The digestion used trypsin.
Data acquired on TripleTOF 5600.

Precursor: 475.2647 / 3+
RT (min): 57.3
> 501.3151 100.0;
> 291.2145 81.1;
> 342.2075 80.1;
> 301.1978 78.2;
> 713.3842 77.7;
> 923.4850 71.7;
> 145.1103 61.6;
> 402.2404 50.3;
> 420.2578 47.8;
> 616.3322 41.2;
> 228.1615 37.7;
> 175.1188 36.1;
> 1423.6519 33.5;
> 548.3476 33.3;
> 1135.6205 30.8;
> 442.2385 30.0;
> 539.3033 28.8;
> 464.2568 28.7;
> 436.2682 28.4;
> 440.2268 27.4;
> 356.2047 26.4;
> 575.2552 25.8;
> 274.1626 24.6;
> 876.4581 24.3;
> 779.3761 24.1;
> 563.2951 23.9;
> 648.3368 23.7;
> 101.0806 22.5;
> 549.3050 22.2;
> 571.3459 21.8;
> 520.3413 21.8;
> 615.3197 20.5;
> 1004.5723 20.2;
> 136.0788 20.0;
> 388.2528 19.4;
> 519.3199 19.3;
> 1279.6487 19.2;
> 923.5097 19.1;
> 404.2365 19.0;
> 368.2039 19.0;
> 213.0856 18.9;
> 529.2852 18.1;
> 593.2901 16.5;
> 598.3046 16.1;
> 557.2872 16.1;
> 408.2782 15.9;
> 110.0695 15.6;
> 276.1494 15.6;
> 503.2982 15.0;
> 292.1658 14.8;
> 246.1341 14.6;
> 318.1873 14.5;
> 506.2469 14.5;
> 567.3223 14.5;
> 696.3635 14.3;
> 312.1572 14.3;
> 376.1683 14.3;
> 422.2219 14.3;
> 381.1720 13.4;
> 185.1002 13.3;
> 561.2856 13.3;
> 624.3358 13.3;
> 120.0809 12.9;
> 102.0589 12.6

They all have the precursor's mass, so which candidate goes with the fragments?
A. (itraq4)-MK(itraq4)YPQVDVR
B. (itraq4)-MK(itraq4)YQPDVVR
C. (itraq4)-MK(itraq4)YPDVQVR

C. Matching b and y ions: 7 for A, 6 for B and 10 for C.

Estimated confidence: 0.99
Annotation: intact tag = 145.11 | y1 = 175.12 | b1 = 276.15 | internal PDV = 312.16 | b3++ = 356.20 | y3 = 402.24 | y4 = 501.32 | b2 = 548.35 | y5 = 616.33 | y6-NH3 = 696.36 | y6 = 713.38 | y7 = 876.46 | b5 = 923.49